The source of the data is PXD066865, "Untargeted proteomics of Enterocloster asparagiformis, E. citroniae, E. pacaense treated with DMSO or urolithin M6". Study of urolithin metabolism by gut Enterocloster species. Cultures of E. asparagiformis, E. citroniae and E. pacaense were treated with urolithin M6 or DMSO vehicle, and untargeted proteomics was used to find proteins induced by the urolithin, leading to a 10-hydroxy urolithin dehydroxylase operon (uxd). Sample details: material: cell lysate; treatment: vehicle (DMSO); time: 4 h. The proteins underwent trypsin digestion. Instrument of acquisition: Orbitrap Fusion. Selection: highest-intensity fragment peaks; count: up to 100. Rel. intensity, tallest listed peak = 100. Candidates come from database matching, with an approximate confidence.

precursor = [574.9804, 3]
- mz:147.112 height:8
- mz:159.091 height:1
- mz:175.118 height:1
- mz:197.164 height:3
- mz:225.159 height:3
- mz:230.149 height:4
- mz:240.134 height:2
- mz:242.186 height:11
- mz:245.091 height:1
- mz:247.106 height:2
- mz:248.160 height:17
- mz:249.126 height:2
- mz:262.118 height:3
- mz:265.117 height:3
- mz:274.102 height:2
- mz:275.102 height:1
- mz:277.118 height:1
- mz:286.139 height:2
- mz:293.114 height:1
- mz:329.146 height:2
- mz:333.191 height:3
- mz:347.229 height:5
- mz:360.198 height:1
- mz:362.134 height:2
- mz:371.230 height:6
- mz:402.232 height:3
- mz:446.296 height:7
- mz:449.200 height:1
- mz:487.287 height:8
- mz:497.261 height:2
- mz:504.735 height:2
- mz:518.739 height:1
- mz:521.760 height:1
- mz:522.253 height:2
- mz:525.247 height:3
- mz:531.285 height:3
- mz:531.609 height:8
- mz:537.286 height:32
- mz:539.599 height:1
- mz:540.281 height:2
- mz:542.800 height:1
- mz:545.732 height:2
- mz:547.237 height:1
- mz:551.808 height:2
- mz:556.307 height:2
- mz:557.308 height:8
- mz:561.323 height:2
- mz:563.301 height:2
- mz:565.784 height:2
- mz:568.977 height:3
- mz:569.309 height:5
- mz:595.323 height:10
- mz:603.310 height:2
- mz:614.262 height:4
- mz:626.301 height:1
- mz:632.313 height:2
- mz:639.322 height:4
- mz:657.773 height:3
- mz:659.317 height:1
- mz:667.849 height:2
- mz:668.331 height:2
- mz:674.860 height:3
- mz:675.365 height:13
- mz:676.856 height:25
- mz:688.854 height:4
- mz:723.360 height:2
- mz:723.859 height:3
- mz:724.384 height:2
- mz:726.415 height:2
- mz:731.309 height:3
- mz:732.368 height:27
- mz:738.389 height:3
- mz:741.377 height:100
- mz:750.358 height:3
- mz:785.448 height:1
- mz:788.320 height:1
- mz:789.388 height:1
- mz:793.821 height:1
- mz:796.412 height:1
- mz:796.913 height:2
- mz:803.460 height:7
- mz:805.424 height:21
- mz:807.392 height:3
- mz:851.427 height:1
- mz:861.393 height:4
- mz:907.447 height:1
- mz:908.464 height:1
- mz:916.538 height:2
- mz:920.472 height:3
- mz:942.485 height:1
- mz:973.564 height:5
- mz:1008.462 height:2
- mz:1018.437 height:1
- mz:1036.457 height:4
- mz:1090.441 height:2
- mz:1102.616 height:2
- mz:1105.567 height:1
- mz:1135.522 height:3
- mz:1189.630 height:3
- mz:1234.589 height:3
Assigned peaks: {"147.112": "y1+", "225.159": "b2-NH3+", "230.149": "y2-H2O+", "242.186": "b2+", "248.160": "y2+", "265.117": "int. EY-CO", "274.102": "int. SEG", "275.102": "int. EY-H2O", "293.114": "int. EY", "329.146": "int. NDV", "347.229": "y3+", "371.230": "b3+", "402.232": "y7++", "446.296": "y4+", "487.287": "y9++", "537.286": "y14+++", "542.800": "y10-H2O++", "551.808": "y10++", "561.323": "y5+", "568.977": "precursor-H2O+++", "569.309": "precursor-NH3+++", "595.323": "y11++", "603.310": "b5-H2O+", "639.322": "b11++", "667.849": "y12-H2O++", "675.365": "y6+", "676.856": "y12++", "688.854": "b12++", "738.389": "b13++", "741.377": "y13++", "785.448": "y7-H2O+", "796.412": "y14-H2O++", "796.913": "y14-NH3++", "803.460": "y7+", "805.424": "y14++", "807.392": "b7+", "916.538": "y8+", "920.472": "b8+", "973.564": "y9+", "1102.616": "y10+", "1189.630": "y11+"}
Peptide matches:
1. LKEYSEGLKNDVVTK, probability 0.99
Modifications: none; Explained intensity: 69%; Backbone bonds with an ion: 14 of 14; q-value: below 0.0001; From protein: N5-carboxyaminoimidazole ribonucleotide mutase (purE, A0AA41FBS1); Species: Enterocloster citroniae; Measured neutral mass: 1721.919 Da; Stretches of unproven order: none